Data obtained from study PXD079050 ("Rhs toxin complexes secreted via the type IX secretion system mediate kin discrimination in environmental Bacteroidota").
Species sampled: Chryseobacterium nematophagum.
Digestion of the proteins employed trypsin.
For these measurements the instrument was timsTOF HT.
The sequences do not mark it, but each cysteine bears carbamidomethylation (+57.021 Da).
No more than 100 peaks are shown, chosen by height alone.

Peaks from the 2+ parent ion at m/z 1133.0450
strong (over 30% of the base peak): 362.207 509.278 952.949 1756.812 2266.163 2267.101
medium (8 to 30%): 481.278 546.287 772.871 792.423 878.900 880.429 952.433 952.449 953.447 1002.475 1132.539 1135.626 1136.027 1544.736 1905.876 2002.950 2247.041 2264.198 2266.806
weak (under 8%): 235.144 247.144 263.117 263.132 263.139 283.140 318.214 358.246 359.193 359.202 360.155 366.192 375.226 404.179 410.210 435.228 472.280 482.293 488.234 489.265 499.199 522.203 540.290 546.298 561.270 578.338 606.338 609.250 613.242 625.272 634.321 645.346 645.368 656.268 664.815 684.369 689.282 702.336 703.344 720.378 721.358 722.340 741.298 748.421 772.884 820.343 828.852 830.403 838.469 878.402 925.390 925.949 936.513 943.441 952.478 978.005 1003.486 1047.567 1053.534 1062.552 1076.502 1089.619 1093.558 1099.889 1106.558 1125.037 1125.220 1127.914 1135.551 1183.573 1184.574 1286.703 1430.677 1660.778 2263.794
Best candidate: YVVFPN[Deamidated]PTYDEFFVGNIDK (firm)
Modified residues: deamidation on N6 | Chemical formula: C109H149N21O32 | Precursor error: +3.4 ppm | Intensity explained: 39% | Backbone bonds with an ion: 11 of 18 | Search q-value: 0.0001 | Source protein: T9SS C-terminal target domain-containing protein (D1632_01190, A0A3M7LDK6) | Protein positions: 779-797 | Order taken from the database: Y1-V2, P7-Y9, D10-F12, I17-K19
Assigned peaks: 375.226 -> y3, 489.265 -> y4, 546.287 -> y5, 645.346 -> y6, 792.423 -> y7, 1183.573 -> y10, 1544.736 -> y13, 772.871 -> y13²⁺, 1756.812 -> y15, 878.900 -> y15²⁺, 952.433 -> y16²⁺, 2002.950 -> y17, 263.139 -> b2, 362.207 -> b3, 509.278 -> b4, 606.338 -> b5, 721.358 -> b6, 664.815 -> y11-H2O²⁺, 1430.677 -> y12-NH3, 943.441 -> y16-H2O²⁺, 235.144 -> a2, 578.338 -> a5, 360.155 -> internal FPN[Deamidated], 689.282 -> internal PN[Deamidated]PTYD, 1184.574 -> y10 isotope